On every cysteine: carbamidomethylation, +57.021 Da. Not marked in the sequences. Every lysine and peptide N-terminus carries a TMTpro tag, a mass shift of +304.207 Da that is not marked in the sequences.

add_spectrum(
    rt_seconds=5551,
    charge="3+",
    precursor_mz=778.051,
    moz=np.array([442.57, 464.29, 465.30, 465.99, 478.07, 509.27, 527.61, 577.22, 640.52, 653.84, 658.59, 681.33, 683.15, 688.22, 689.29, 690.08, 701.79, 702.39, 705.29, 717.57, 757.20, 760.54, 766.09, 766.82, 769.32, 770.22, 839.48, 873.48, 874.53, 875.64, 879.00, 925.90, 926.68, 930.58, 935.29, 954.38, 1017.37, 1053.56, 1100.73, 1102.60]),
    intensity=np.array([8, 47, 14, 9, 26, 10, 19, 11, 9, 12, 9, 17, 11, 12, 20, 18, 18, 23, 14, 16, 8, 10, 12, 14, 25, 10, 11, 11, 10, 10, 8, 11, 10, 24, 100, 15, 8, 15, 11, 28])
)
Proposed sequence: FFGNLAVM[Oxidation]DSPQQICER (secure)
Molecular formula: C95[13C]7H159N25[15N]2O31S2
Residues the ladder does not order: F1-L5, M8-D9, P11-Q12, C15-R17
Peak identities: y3 at 464.29 | y4 at 577.22 | y5 at 705.29 | y7 at 930.58 | y7^2 at 465.99 | y8 at 1017.37 | y8^2 at 509.27 | y10^2 at 640.52 | b5^2 at 442.57 | b6 at 954.38 | b7 at 1053.56 | b9^2 at 658.59 | b10^2 at 701.79 | b14^2 at 935.29 | y5-17 at 688.22 | y3 isotope at 465.30

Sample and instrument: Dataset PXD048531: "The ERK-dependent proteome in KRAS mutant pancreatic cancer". This one is from Homo sapiens. Experimental condition: material: cultured cells; health: pancreatic ductal adenocarcinoma (KRAS mutant); extract: total peptides (global proteome); multiplexed conditions: SCH772984 1 uM vs vehicle (DMSO), 1 h and 24 h; fraction: 15. Proteolysis was carried out with trypsin. Instrument and fragmentation method: Orbitrap Fusion Lumos, CID. Expect fragment mass errors of up to 0.5 m/z.